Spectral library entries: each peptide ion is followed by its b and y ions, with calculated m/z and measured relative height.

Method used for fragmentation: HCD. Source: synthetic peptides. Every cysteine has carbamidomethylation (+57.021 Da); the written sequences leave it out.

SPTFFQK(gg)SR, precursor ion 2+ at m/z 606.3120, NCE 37
Peak: 175.119 / 17.00 y_1
Peak: 185.092 / 26.00 b_2
Peak: 262.151 / 13.00 y_2
Peak: 286.140 / 12.00 b_3
Peak: 390.212 / 2.00 y_5++
Peak: 433.208 / 2.00 b_4
Peak: 504.289 / 24.00 y_3
Peak: 562.796 / 4.00 y_8++
Peak: 632.347 / 45.00 y_4
Peak: 779.416 / 100.00 y_5
Peak: 926.484 / 75.98 y_6
Peak: 1027.532 / 66.02 y_7
Peak: 1037.505 / 5.00 b_8
Peak: 1124.585 / 2.00 y_8

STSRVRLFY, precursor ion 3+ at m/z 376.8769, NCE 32
Peak: 182.081 / 54.98 y_1
Peak: 189.087 / 13.00 b_2
Peak: 329.150 / 11.00 y_2
Peak: 344.198 / 75.00 b_6++
Peak: 400.741 / 18.99 b_7++
Peak: 427.256 / 4.00 y_6++
Peak: 470.772 / 87.99 y_7++
Peak: 474.275 / 8.00 b_8++
Peak: 521.296 / 100.00 y_8++
Peak: 598.335 / 8.00 y_4
Peak: 697.403 / 27.00 y_5
Peak: 800.474 / 4.00 b_7

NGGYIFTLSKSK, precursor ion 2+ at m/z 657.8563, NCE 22
Peak: 147.113 / 15.00 y_1
Peak: 172.072 / 15.00 b_2
Peak: 229.093 / 40.99 b_3
Peak: 234.145 / 25.00 y_2
Peak: 392.156 / 68.99 b_4
Peak: 449.272 / 29.00 y_4
Peak: 505.241 / 37.99 b_5
Peak: 543.813 / 12.00 y_9++
Peak: 562.356 / 15.00 y_5
Peak: 572.324 / 20.00 y_10++
Peak: 600.835 / 43.99 y_11++
Peak: 652.309 / 16.00 b_6
Peak: 663.404 / 37.99 y_6
Peak: 810.472 / 95.02 y_7
Peak: 923.556 / 100.00 y_8
Peak: 1086.619 / 22.00 y_9

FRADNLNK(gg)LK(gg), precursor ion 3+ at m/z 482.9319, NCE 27
Peak: 261.156 / 60.99 y_1
Peak: 302.646 / 7.00 b_5++
Peak: 304.177 / 3.00 b_2
Peak: 308.692 / 3.00 y_3++
Peak: 359.188 / 5.00 b_6++
Peak: 365.714 / 2.00 y_4++
Peak: 374.240 / 60.99 y_2
Peak: 416.209 / 2.00 b_7++
Peak: 422.256 / 2.00 y_5++
Peak: 490.241 / 14.00 b_4
Peak: 537.278 / 31.01 b_8++
Peak: 572.309 / 2.00 y_8++
Peak: 593.820 / 8.00 b_9++
Peak: 604.284 / 100.00 b_5
Peak: 616.378 / 38.99 y_3
Peak: 717.368 / 30.00 b_6
Peak: 730.421 / 24.00 y_4
Peak: 831.411 / 14.00 b_7
Peak: 1073.549 / 1.00 b_8

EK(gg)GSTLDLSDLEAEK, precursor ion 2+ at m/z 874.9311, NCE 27
Peak: 147.113 / 15.00 y_1
Peak: 276.155 / 13.00 y_2
Peak: 347.193 / 25.00 y_3
Peak: 372.188 / 35.01 b_2
Peak: 429.209 / 9.00 b_3
Peak: 476.235 / 18.99 y_4
Peak: 516.241 / 6.00 b_4
Peak: 589.319 / 18.99 y_5
Peak: 617.314 / 3.00 y_11++
Peak: 704.346 / 14.00 y_6
Peak: 730.373 / 7.00 b_6
Peak: 791.378 / 54.00 y_7
Peak: 810.410 / 18.01 y_14++
Peak: 845.400 / 5.00 b_7
Peak: 904.462 / 46.00 y_8
Peak: 958.484 / 6.00 b_8
Peak: 1019.489 / 74.02 y_9
Peak: 1132.573 / 37.99 y_10
Peak: 1233.621 / 30.00 y_11
Peak: 1320.653 / 26.00 y_12
Peak: 1377.674 / 100.00 y_13
Peak: 1402.670 / 4.00 b_12

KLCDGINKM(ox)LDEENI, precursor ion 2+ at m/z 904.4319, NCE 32
Peak: 132.102 / 9.68 y_1
Peak: 242.186 / 29.04 b_2
Peak: 246.145 / 46.77 y_2
Peak: 375.187 / 11.29 y_3
Peak: 402.217 / 30.63 b_3
Peak: 465.247 / 8.06 b_8++
Peak: 504.230 / 6.45 y_4
Peak: 517.244 / 100.00 b_4
Peak: 538.765 / 9.68 b_9++
Peak: 574.265 / 16.12 b_5
Peak: 595.307 / 30.63 b_10++
Peak: 652.820 / 51.61 b_11++
Peak: 687.349 / 70.94 b_6
Peak: 717.342 / 20.96 b_12++
Peak: 732.341 / 8.06 y_6
Peak: 781.863 / 45.16 b_13++
Peak: 801.392 / 46.77 b_7
Peak: 838.885 / 50.00 b_14++
Peak: 929.487 / 54.84 b_8
Peak: 1121.514 / 8.06 y_9
Peak: 1291.620 / 6.45 y_11
Peak: 1304.634 / 11.29 b_11

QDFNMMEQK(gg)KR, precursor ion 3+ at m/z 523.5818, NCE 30
Peak: 175.119 / 23.00 y_1
Peak: 244.093 / 10.00 b_2
Peak: 303.214 / 13.00 y_2
Peak: 337.209 / 12.00 y_4++
Peak: 401.730 / 23.00 y_5++
Peak: 467.250 / 75.00 y_6++
Peak: 532.771 / 100.00 y_7++
Peak: 545.352 / 21.00 y_3
Peak: 589.792 / 87.01 y_8++
Peak: 663.326 / 54.00 y_9++
Peak: 673.410 / 25.00 y_4
Peak: 720.840 / 32.01 y_10++
Peak: 802.453 / 37.01 y_5
Peak: 933.493 / 32.01 y_6
Peak: 1064.534 / 7.00 y_7

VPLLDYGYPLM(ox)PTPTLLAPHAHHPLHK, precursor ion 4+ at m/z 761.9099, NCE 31
Peak: 147.113 / 3.00 y_1
Peak: 197.128 / 7.00 b_2
Peak: 284.172 / 17.00 y_2
Peak: 310.213 / 3.00 b_3
Peak: 423.297 / 2.00 b_4
Peak: 494.309 / 31.01 y_4
Peak: 523.632 / 7.00 y_14+++
Peak: 537.291 / 13.00 y_9++
Peak: 538.324 / 8.00 b_5
Peak: 572.810 / 7.00 y_10++
Peak: 629.352 / 6.00 y_11++
Peak: 631.367 / 10.00 y_5
Peak: 638.677 / 3.00 y_17+++
Peak: 685.894 / 9.00 y_12++
Peak: 736.418 / 12.00 y_13++
Peak: 758.408 / 24.00 b_7
Peak: 768.426 / 7.00 y_6
Peak: 784.944 / 83.98 y_14++
Peak: 835.468 / 12.00 y_15++
Peak: 839.464 / 7.00 y_7
Peak: 883.994 / 77.00 y_16++
Peak: 921.472 / 100.00 b_8
Peak: 957.512 / 9.00 y_17++
Peak: 976.522 / 4.00 y_8
Peak: 1073.575 / 54.00 y_9
Peak: 1131.609 / 25.00 b_10
Peak: 1144.612 / 18.99 y_10
Peak: 1257.696 / 12.00 y_11
Peak: 1278.644 / 3.00 b_11

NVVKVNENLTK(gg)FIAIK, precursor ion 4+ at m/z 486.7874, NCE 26
Peak: 147.113 / 23.00 y_1
Peak: 214.119 / 23.00 b_2
Peak: 260.197 / 14.00 y_2
Peak: 296.197 / 5.00 y_5++
Peak: 331.234 / 36.01 y_3
Peak: 417.266 / 11.00 y_6++
Peak: 430.919 / 3.00 y_10+++
Peak: 444.318 / 20.00 y_4
Peak: 449.243 / 4.00 b_8++
Peak: 467.790 / 26.00 y_7++
Peak: 501.956 / 4.00 y_12+++
Peak: 524.332 / 11.00 y_8++
Peak: 544.654 / 13.00 y_13+++
Peak: 577.677 / 100.00 y_14+++
Peak: 581.353 / 12.00 y_9++
Peak: 591.386 / 32.01 y_5
Peak: 610.700 / 17.00 y_15+++
Peak: 645.874 / 6.00 y_10++
Peak: 702.896 / 4.00 y_11++
Peak: 752.430 / 17.00 y_12++
Peak: 816.478 / 10.00 y_13++
Peak: 833.524 / 9.00 y_6
Peak: 934.572 / 9.00 y_7

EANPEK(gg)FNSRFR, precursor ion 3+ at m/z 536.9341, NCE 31
Peak: 175.119 / 6.00 y_1
Peak: 201.087 / 5.00 b_2
Peak: 315.130 / 1.00 b_3
Peak: 340.185 / 2.00 y_5++
Peak: 413.720 / 9.00 y_6++
Peak: 534.789 / 13.00 y_7++
Peak: 599.310 / 8.00 y_8++
Peak: 647.836 / 100.00 y_9++
Peak: 704.858 / 21.00 y_10++
Peak: 740.376 / 5.00 y_11++

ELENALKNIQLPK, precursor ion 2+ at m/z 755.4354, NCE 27
Peak: 244.166 / 100.00 y_2
Peak: 357.250 / 16.66 y_3
Peak: 557.257 / 8.33 b_5
Peak: 569.851 / 25.00 y_10++
Peak: 634.372 / 25.00 y_11++
Peak: 690.914 / 8.33 y_12++
Peak: 712.435 / 16.66 y_6
Peak: 840.530 / 16.66 y_7
Peak: 953.614 / 16.66 y_8
Peak: 1024.651 / 8.33 y_9
Peak: 1153.621 / 8.33 b_10
Peak: 1266.705 / 33.33 b_11
Peak: 1267.737 / 25.00 y_11

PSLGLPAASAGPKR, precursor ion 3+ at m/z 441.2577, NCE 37
Peak: 175.119 / 41.99 y_1
Peak: 185.092 / 36.01 b_2
Peak: 200.637 / 5.00 y_3++
Peak: 229.148 / 13.00 y_4++
Peak: 264.666 / 11.00 y_5++
Peak: 298.176 / 6.00 b_3
Peak: 303.214 / 3.00 y_2
Peak: 308.182 / 12.00 y_6++
Peak: 343.701 / 11.00 y_7++
Peak: 355.198 / 29.00 b_4
Peak: 379.219 / 9.00 y_8++
Peak: 400.267 / 15.00 y_3
Peak: 427.746 / 52.00 y_9++
Peak: 457.288 / 54.98 y_4
Peak: 468.282 / 52.98 b_5
Peak: 484.288 / 1.00 y_10++
Peak: 528.325 / 41.99 y_5
Peak: 565.334 / 1.00 b_6
Peak: 615.357 / 77.98 y_6
Peak: 636.372 / 12.00 b_7
Peak: 686.394 / 85.99 y_7
Peak: 707.409 / 1.00 b_8
Peak: 757.432 / 56.01 y_8
Peak: 794.441 / 2.00 b_9
Peak: 854.484 / 100.00 y_9
Peak: 1024.590 / 8.00 y_11